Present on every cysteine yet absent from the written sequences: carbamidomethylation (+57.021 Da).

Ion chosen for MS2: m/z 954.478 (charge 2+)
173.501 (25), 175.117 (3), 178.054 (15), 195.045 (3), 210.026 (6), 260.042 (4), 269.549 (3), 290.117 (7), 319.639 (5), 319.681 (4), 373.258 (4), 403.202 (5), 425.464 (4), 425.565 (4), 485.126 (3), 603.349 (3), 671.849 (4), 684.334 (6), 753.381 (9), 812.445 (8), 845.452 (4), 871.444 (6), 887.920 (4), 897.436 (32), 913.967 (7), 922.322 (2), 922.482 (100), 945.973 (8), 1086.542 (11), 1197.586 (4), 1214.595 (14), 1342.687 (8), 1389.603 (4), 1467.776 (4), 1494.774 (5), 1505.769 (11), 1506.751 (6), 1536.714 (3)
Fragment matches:
175.12,y1
290.12,b3
373.26,y3
403.20,b4
603.35,y5
671.85,y11(2+)
753.38,y12(2+)
845.45,y14(2+)
871.44,y7
922.48,prec-64(2+)
945.97,prec-17(2+)
1086.54,y9
1197.59,y10-17
1214.60,y10
1342.69,y11
1505.77,y12
Assignment: AM(+15.99)AIYKQSQHMTEVVR
Probability correct: 0.99
Mods: oxidation on M2
Formula: C81H134N24O25S2
Calculated monoisotopic mass: 1906.9393 Da
Share of listed intensity explained: 56%
Cleavages seen: 10 of 15
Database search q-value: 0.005

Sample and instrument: The origin of the sample is Homo sapiens. Experimental condition: material: recombinant acetylated p53 with Sirt1; genotype: p53 wild type (tetrameric), acetylated by p300; treatment: Sirt1 deacetylation with NAD+; time: 0 min after Sirt1 addition; extract: ArgC digest. MS2 fragmentation method: HCD.